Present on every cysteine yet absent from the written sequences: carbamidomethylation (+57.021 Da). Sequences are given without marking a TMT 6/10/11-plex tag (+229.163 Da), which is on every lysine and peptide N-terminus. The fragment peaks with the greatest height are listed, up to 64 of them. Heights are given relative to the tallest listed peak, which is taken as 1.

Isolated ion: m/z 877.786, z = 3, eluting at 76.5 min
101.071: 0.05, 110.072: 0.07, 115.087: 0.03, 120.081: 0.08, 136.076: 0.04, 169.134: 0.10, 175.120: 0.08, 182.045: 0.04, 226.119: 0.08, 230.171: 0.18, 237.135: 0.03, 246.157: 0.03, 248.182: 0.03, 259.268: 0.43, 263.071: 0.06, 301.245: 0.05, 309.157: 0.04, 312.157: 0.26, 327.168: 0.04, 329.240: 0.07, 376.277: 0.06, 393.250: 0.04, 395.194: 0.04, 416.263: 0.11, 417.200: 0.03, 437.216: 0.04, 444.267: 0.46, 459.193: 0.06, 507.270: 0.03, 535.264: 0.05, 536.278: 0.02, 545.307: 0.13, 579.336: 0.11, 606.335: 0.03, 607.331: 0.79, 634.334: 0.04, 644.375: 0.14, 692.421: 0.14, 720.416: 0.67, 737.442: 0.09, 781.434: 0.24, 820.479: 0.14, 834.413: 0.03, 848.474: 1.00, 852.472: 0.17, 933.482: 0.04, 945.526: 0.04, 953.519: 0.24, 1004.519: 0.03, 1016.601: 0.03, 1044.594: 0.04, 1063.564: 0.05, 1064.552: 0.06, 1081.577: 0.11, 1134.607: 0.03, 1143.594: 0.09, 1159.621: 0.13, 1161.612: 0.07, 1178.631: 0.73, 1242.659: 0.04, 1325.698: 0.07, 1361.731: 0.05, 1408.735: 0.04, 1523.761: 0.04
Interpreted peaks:
- y1+ +R, 175.120
- y2+ +A, 246.157
- y4+ +AV, 416.263
- y5+ +E, 545.307
- y6+ +V, 644.375
- y7+ +H, 781.434
- y8+ +A, 852.472
- y9+ +T, 953.519
- y10+ +Q, 1081.577
- y11+ +P, 1178.631
- y12+ +F, 1325.698
- b1+ +V, 329.240
- b2+ +D, 444.267
- b3+ +Y, 607.331
- b4+ +I, 720.416
- b5+ +Q, 848.474
- b6+ +P, 945.526
- b7+ +V, 1044.594
- b8+ +D, 1159.621
- y10-H2O+, 1063.564
- y10-NH3+, 1064.552
- y11-NH3+, 1161.612
- y13-CH4SO+, 1408.735
- y14-CH4SO+, 1523.761
- b9-CH4SO+, 1242.659
- a1+, 301.245
- a3+, 579.336
- a4+, 692.421
- a5+, 820.479
- a7+, 1016.601
- QP internal, 226.119
- HV internal, 237.135
- DM[Oxidation] internal, 263.071
- PQT-H2O internal, 309.157
- PVD internal, 312.157
- PQT internal, 327.168
- AHVE internal, 437.216
- PVDM[Oxidation] internal, 459.193
- PQTAH internal, 535.264
- PQTAHV internal, 634.334
- imm. Q, 101.071
- imm. H, 110.072
- imm. F, 120.081
- imm. Y, 136.076
- intact tag, 230.171
Peptide candidates: {"VDYIQPVDM[Oxidation]FPQTAHVEAVAR": "99%"}
Modifications: oxidation on M9
Formula: C115[13C]4H184N29[15N]O35S
Calculated monoisotopic mass: 2630.3366 Da
Source protein: Uncharacterized RNA methyltransferase YfjO (yfjO, O31545)
Order taken from the database: A18-V19

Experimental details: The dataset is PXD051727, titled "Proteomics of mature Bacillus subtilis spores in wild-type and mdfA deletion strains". The origin of the sample is Bacillus subtilis PY79. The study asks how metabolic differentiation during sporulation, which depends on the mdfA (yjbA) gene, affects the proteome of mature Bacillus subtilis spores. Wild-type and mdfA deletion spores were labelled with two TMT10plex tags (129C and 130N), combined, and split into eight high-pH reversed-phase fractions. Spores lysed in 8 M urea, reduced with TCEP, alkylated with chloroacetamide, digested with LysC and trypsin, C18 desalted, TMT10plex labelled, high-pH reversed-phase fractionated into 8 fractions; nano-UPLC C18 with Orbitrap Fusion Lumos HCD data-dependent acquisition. Sample details: strain: PY79; material: mature spores; extract: high pH reversed-phase peptide fraction; fraction: 3. Digested with trypsin.